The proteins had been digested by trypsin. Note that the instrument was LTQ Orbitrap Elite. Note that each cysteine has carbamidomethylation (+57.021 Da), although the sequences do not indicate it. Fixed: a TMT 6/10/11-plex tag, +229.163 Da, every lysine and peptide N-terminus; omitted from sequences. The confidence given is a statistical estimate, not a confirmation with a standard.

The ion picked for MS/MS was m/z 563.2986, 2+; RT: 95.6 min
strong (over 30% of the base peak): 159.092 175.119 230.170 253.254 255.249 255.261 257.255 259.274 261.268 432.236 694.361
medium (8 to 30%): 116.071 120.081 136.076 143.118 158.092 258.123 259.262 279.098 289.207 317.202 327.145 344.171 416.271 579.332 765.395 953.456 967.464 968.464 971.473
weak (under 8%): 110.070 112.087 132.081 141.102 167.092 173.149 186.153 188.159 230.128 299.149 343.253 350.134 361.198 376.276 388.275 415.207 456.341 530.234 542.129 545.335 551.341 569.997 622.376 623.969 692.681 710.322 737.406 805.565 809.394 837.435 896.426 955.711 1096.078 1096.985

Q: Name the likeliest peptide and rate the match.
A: SVYDAWR
Probability: 99%

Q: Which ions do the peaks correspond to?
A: 175.119 is y1, 361.198 is y2, 432.236 is y3, 710.322 is y5, 809.394 is y6, 317.202 is b1, 416.271 is b2, 579.332 is b3, 694.361 is b4, 765.395 is b5, 158.092 is y1-NH3, 344.171 is y2-NH3, 415.207 is y3-NH3, 530.234 is y4-NH3, 289.207 is a1, 388.275 is a2, 551.341 is a3, 737.406 is a5, 230.128 is internal-AW-CO, 258.123 is internal-AW, 279.098 is internal-YD, 350.134 is internal-YDA, 112.087 is imm R-NH3, 136.076 is imm Y, 159.092 is imm W, 230.170 is tag ion